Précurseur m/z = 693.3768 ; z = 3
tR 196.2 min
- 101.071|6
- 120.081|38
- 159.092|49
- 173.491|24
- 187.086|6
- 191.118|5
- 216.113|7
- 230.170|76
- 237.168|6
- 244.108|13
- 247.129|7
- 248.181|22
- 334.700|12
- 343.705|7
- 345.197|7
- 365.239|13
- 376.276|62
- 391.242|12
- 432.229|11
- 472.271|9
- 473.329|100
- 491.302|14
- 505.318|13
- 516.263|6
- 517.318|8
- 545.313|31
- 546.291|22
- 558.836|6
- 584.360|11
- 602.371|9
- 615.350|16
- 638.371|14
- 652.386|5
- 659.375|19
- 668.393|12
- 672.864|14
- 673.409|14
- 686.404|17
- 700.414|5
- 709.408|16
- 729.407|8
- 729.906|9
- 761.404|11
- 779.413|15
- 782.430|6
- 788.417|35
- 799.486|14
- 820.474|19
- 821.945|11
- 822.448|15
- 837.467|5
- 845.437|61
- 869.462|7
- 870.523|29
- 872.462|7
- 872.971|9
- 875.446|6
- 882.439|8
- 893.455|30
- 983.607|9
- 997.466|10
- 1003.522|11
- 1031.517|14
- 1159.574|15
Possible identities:
1. [TMT6plex]-MGQLEGWQVFAEPK[TMT6plex], 0.99
Mods: a TMT 6/10/11-plex tag on the N-terminus and a TMT 6/10/11-plex tag on K14
Calculated mass: 2077.1072 Da
Matched intensity: 55%
Source protein: NADH dehydrogenase [ubiquinone] 1 alpha subcomplex subunit 11 (NDUFA11, A0A8D1UWC0)
Position in protein: 127-140
Species: Sus scrofa
Order taken from the database: M1-Q3
What each peak is:
- 101.07: Q immonium
- 120.08: F immonium
- 159.09: W immonium
- 216.11: internal-GW-CO
- 230.17: cleaved tag
- 237.17: y2++
- 244.11: internal-GW
- 376.28: y1
- 473.33: y2
- 546.29: b3
- 584.36: y3-H2O
- 602.37: y3
- 659.38: b4
- 673.41: y4
- 788.42: b5
- 820.47: y5
- 821.95: y12-H2O++
- 822.45: y12-H2O++ M+1
- 845.44: b6
- 1003.52: a7
- 1031.52: b7
- 1159.57: b8
Probable co-eluting peptide: [TMT6plex]-NQITLALVDDEFDK[TMT6plex] [z=3] - b2 472.27, y2 491.30, y3 638.37, b4 686.40, b5 799.49, b6 870.52, y5 882.44, b7 983.61, y6 997.47

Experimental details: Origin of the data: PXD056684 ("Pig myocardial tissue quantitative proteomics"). This one is from Sus scrofa domesticus. The study asks how low cumulative doses of doxorubicin affect the myocardium of pigs with pre-existing left ventricular pressure overload from aortic banding. Sixteen pigs were split into control, doxorubicin, banding and banding plus doxorubicin groups, and the heart tissue was analysed by TMT10plex quantitative proteomics, with groups mixed within each multiplex run. Experimental condition: strain: Large White; material: myocardial tissue. Proteolysis was carried out with trypsin. Peptides were fragmented with HCD and the spectra were recorded on Orbitrap Fusion.